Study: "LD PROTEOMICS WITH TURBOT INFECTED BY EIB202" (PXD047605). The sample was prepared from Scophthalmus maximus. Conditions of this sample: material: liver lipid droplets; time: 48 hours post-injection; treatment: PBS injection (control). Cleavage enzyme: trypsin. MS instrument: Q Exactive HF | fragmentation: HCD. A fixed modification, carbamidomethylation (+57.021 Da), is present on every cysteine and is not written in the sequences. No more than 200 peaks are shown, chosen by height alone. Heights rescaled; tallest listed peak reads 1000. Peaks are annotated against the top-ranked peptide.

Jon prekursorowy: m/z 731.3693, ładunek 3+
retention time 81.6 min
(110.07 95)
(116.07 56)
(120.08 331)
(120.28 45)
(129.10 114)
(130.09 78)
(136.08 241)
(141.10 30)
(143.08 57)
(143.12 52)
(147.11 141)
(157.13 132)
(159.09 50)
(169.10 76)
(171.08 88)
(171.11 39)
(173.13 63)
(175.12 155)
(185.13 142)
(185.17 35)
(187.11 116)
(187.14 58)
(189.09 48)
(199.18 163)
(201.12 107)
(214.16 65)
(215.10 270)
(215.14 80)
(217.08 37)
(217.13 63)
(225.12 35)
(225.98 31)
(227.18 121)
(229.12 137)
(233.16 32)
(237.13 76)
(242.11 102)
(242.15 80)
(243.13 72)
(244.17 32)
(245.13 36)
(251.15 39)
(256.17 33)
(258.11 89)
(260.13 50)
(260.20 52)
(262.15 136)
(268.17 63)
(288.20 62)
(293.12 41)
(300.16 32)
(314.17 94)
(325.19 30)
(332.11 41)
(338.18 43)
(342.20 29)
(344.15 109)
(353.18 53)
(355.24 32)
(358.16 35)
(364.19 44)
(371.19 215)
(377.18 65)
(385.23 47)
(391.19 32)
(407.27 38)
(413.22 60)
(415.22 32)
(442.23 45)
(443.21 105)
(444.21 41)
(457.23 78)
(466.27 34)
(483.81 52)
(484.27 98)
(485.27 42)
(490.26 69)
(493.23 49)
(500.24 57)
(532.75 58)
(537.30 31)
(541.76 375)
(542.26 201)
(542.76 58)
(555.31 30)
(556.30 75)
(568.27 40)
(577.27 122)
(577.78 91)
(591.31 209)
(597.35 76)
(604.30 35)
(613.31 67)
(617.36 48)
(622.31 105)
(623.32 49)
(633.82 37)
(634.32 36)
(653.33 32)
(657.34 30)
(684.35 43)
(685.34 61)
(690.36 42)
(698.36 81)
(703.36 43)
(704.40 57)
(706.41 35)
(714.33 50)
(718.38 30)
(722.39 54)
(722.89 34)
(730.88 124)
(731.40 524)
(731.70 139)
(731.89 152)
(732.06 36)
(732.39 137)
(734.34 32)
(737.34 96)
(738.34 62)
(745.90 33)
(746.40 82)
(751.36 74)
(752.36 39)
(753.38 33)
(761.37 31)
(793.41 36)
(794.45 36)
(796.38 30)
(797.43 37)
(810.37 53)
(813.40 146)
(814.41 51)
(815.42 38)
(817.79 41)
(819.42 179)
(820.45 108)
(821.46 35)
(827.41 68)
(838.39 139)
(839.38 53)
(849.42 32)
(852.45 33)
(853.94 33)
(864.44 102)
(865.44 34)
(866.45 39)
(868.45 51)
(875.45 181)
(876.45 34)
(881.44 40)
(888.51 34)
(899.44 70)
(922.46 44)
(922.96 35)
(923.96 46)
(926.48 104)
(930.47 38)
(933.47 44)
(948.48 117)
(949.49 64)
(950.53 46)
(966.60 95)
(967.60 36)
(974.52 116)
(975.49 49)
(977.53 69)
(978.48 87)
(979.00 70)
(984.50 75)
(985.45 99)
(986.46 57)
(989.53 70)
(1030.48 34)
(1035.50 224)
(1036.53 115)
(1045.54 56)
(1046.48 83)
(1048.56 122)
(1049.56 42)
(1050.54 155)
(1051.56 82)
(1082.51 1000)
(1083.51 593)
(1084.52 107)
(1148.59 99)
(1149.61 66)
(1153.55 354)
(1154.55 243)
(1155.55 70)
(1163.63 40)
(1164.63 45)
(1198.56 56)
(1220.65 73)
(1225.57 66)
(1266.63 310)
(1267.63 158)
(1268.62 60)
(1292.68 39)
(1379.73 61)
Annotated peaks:
y1	175.12
y2	338.18
y4	622.31
y5	737.34
y6	838.39
y7	985.45
y7^2+	493.23
y8	1082.51
y8^2+	541.76
y9	1153.55
y9^2+	577.27
y10	1266.63
y10^2+	633.82
y11^2+	690.36
y14^2+	875.45
b2	215.10
b3	314.17
b4	443.21
b5	556.30
b6	685.34
b7	813.40
b8	926.48
y3-H2O	457.23
y4-H2O	604.30
y8-H2O^2+	532.75
y9-H2O^2+	568.27
y14-H2O^2+	866.45
b7-NH3	796.38
a2	187.11
int. AP-CO	141.10
int. AP	169.10
int. TD-CO	189.09
int. IL-CO	199.18
int. VE-CO	201.12
int. QI-CO	214.16
int. EL-CO	215.14
int. TD	217.08
int. PF-CO	217.13
int. EL-H2O	225.12
int. IL	227.18
int. VE	229.12
int. QI	242.15
int. EL	243.13
int. PF	245.13
int. EQ	258.11
int. VEL	342.20
int. DVE	344.15
int. LEQ-H2O	353.18
int. QIL	355.24
int. LEQ	371.19
int. ELEQ	500.24
immonium H	110.07
immonium F	120.08
immonium Y	136.08
y8^2+ M+1	542.26
y8^2+ M+2	542.76
y10^2+ M+1	634.32
y5 M+1	738.34
y7 M+1	986.46
y8 M+1	1083.51
y8 M+2	1084.52
y9 M+1	1154.55
y9 M+2	1155.55
y10 M+1	1267.63
Leading candidate: VDVELEQILAPFTDFHYR
Certainty: 0.99
Other contenders: -
Modifications: none; Elemental formula: C102H150N24O30; Precursor mass error: -4.1 ppm; Cleavages seen: 15 of 17; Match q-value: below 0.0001; Observed mass: 2191.086 Da
Looks chimeric with: ALVDELEEM(ox)ISEDITLDSR (3+), giving b2 185.13, y2 262.15, y3 377.18, y4 490.26, y5 591.31, y6 704.40, y7 819.42, b8 899.44, y9 1035.50